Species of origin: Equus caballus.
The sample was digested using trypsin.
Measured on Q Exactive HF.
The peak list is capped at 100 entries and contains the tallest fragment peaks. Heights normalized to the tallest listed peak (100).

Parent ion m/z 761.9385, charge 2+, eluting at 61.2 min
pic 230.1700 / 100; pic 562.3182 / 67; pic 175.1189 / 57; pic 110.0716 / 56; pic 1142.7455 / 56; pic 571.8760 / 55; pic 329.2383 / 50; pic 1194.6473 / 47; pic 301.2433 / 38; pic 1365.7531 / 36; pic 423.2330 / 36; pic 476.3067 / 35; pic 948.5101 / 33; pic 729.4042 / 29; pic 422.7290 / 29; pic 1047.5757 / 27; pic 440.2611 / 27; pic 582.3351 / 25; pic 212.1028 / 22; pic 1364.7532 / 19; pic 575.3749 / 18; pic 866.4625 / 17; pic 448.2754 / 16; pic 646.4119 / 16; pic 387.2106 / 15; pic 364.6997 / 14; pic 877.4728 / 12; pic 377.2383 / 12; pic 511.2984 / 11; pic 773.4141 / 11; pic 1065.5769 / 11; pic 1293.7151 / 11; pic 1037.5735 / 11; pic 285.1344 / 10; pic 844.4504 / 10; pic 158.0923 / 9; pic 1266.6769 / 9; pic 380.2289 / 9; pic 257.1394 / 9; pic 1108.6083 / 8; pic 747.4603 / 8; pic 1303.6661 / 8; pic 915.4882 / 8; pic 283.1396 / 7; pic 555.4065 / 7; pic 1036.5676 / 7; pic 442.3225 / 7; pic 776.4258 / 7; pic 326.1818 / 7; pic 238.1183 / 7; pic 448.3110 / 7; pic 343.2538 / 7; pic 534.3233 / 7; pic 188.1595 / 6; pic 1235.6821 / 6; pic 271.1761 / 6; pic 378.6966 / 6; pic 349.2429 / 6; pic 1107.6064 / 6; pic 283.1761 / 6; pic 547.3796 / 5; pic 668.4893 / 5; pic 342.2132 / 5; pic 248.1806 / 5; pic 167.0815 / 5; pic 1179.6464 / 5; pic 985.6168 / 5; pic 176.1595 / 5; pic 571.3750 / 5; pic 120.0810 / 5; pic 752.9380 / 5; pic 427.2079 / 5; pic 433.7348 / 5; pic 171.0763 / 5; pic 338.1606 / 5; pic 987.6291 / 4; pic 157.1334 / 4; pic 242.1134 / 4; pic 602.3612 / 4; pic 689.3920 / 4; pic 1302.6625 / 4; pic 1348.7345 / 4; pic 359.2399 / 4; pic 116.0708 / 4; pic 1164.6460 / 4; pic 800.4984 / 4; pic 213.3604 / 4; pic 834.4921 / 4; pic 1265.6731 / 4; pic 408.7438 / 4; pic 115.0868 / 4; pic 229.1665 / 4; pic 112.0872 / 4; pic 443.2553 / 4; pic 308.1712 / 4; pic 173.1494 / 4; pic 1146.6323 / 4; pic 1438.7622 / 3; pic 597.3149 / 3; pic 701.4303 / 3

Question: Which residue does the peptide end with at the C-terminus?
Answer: Arginine, symbol R.

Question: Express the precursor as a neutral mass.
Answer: The calculation (m/z − 1.00728) × 2 returns 1521.862 Da.

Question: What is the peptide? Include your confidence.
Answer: [TMT6plex]-VFVATSSGSVAIR
Conf.: 99%

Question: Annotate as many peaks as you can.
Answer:
175.12: y1
359.24: y3
602.36: y6
689.39: y7
776.43: y8
877.47: y9
948.51: y10
1047.58: y11
1194.65: y12
329.24: b1
476.31: b2
575.37: b3
646.41: b4
747.46: b5
834.49: b6
1065.58: b9
1164.65: b10
1235.68: b11
158.09: y1-NH3
271.18: y2-NH3
342.21: y3-NH3
1146.63: b10-H2O
301.24: a1
448.31: a2
547.38: a3
1037.57: a9
752.94: prec-H2O++
112.09: immonium R-NH3
120.08: immonium F
230.17: cleaved tag

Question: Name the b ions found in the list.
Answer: b1, b2, b3, b4, b5, b6, b9, b10 and b11.

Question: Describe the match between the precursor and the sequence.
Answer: By calculation the m/z is 761.9432, which means an error of -6.1 ppm.